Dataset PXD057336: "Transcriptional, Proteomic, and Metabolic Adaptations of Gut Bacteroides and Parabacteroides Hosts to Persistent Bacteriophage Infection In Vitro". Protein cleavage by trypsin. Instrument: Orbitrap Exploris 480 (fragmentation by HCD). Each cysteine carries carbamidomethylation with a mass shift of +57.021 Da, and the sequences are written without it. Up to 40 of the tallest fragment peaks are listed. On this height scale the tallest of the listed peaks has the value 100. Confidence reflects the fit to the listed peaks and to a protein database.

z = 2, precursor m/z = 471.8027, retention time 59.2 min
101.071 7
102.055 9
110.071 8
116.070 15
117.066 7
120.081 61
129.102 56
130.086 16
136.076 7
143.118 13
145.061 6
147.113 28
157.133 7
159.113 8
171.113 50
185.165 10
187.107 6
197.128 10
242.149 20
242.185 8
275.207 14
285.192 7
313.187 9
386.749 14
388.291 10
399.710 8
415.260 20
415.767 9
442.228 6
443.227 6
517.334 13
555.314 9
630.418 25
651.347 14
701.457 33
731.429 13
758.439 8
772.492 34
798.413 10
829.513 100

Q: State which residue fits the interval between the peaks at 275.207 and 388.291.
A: For a gap of 113.084, the match is leucine or isoleucine (L/I), with residue mass 113.084.

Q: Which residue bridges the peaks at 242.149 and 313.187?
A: With a residue mass of 71.037, alanine (A) matches the gap of 71.038.

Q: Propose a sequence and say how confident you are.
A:
#1 LGAALELKK (99%)

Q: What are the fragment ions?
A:
* 102.055 = immonium E
* 129.102 = y(1)-H2O
* 130.086 = y(1)-NH3
* 143.118 = a(2)
* 147.113 = y(1)
* 171.113 = b(2)
* 242.149 = b(3)
* 242.185 = internal-LK
* 275.207 = y(2)
* 285.192 = a(4)
* 313.187 = b(4)
* 386.749 = y(7)^2+
* 388.291 = y(3)
* 415.260 = y(8)^2+
* 517.334 = y(4)
* 555.314 = b(6)
* 630.418 = y(5)
* 701.457 = y(6)
* 772.492 = y(7)
* 829.513 = y(8)

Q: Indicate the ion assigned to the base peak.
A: m/z 829.513 represents y(8), namely the last 8 residues (GAALELKK), charge 1+.